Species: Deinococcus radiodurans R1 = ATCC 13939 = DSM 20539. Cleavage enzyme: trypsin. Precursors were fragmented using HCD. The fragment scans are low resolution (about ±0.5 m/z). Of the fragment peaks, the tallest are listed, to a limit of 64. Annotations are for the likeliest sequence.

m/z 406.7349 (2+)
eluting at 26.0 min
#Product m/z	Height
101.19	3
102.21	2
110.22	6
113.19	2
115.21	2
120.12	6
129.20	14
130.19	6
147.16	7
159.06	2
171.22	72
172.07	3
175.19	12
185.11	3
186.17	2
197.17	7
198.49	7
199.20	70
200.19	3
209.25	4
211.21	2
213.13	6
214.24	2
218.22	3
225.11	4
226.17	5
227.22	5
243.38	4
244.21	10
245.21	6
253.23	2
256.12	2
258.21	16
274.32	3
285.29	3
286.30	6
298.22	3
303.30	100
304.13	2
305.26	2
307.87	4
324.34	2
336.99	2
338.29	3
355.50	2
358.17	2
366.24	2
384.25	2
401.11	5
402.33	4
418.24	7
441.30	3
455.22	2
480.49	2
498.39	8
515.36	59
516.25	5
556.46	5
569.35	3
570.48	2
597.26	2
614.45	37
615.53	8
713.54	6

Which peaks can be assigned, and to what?
a2+ (171.22); y1+ (175.19); b2+ (199.20); y4++ (258.21); y2-H2O+ (285.29); b3+ (298.22); y2+ (303.30); y3+ (418.24); y4-NH3+ (498.39); y4+ (515.36); y4+ M+1 (516.25); y5+ (614.45); y5+ M+1 (615.53); y6+ (713.54)

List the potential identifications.
* VVVPDQR - 99%

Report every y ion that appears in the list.
y1, y2, y3, y4, y5 and y6.

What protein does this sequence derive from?
Epoxide hydrolase-related protein (DR_2549, Q9RRE3), residues 57 to 63.

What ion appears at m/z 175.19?
That's y1+ at m/z 175.19, in other words the last residue (R), charge 1+.

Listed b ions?
b2 and b3.